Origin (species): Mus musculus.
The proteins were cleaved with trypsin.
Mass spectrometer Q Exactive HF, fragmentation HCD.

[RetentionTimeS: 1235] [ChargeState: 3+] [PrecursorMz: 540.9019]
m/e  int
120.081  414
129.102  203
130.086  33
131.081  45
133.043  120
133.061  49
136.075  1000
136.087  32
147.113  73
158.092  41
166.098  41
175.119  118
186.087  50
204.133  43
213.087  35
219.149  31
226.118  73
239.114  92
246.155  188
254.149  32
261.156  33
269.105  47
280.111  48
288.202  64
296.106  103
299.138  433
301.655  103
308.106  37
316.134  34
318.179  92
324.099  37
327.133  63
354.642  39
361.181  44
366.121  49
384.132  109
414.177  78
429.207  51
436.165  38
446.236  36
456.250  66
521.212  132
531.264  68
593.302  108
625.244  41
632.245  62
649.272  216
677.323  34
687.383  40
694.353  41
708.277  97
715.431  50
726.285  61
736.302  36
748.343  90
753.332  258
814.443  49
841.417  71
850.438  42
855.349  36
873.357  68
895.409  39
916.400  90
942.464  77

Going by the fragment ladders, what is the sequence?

Neutral mass 1619.684 Da (precursor m/z 540.9019, 3+).

y ladder as read from the C-terminus, with water plus a proton (19.018) as the base:
y1 175.119: +156.101 = R
y2 246.155: +71.036 = A
y3 361.181: +115.026 = D
y4 521.212: +160.031 = C(+57.02)
y5 649.272: +128.060 = Q
y6 748.343: +99.071 = V
y7 895.409: +147.066 = F
From the end of the y ladder to the whole peptide (MH+): 725.28 = an unread stretch

b series, N-terminal residue first, counted from a proton (1.007):
b2 269.105: +268.098 = a gap, perhaps H + M
b3 384.132: +115.027 = D
b(n) 625.244: +241.112 = an unread stretch
b(n) 726.285: +101.041 = T
b(n) 873.357: +147.072 = F

What the steps support is [gap 268.098]D[gap 241.112]TFVQC[Carbamidomethyl]DAR; they leave the rest open.

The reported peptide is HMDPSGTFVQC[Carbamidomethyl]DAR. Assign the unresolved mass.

The gap of 268.098 is HM, calculated 268.099.
The gap of 241.112 is PSG, calculated 241.106.
Calculated mass 1619.682 Da; observed 1619.684 Da.

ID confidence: 99%
Peak labels: y1 = 175.119 | y2 = 246.155 | y3 = 361.181 | y4 = 521.212 | y5 = 649.272 | y6 = 748.343 | y7 = 895.409 | b2 = 269.105 | b3 = 384.132 | b6 = 625.244 | b7 = 726.285 | b8 = 873.357 | y1-17 = 158.092 | y5-17 = 632.245 | y5-18(2+) = 316.134 | b3-18 = 366.121 | b7-18 = 708.277 | b7-18(2+) = 354.642 | b8-18 = 855.349 | immonium F = 120.081 | immonium C(cam) = 133.043